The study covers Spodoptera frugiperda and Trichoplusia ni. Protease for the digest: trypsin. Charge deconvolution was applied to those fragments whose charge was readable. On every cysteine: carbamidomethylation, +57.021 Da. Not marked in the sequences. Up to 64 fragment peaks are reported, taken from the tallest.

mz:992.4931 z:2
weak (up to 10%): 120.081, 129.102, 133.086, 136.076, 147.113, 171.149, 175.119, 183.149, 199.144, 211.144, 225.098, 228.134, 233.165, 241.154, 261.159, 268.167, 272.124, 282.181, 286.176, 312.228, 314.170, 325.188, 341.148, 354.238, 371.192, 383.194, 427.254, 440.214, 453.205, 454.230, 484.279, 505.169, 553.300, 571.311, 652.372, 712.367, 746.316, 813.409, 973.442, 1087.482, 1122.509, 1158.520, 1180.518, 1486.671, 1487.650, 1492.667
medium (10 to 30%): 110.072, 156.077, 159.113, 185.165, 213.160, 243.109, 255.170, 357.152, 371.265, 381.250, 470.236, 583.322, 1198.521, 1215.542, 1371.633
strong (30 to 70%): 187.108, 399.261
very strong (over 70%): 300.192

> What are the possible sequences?
SVLVVDGVGANCTEILNSH, 0.99

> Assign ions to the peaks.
{"y1": 156.077, "y2": 243.109, "y3": 357.152, "y4": 470.236, "y5": 583.322, "y6": 712.367, "y7": 813.409, "y8": 973.442, "y9": 1087.482, "y10": 1158.520, "y11": 1215.542, "y13": 1371.633, "y14": 1486.671, "b2": 187.108, "b3": 300.192, "b4": 399.261, "y2-H2O": 225.098, "y4-NH3": 453.205, "y11-NH3": 1198.521, "b3-H2O": 282.181, "b4-H2O": 381.250, "b7-H2O": 652.372, "a2": 159.113, "a4": 371.265, "internal VV-CO": 171.149, "internal VL-CO": 185.165, "internal VV": 199.144, "internal VL": 213.160, "internal LN": 228.134, "internal VDG": 272.124, "internal VLV": 312.228, "internal VVD": 314.170, "internal VVDG": 371.192, "internal LVVD": 427.254, "internal NCTE": 505.169, "immonium H": 110.072}

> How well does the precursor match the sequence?
Computed m/z 992.4938, giving -0.8 ppm error.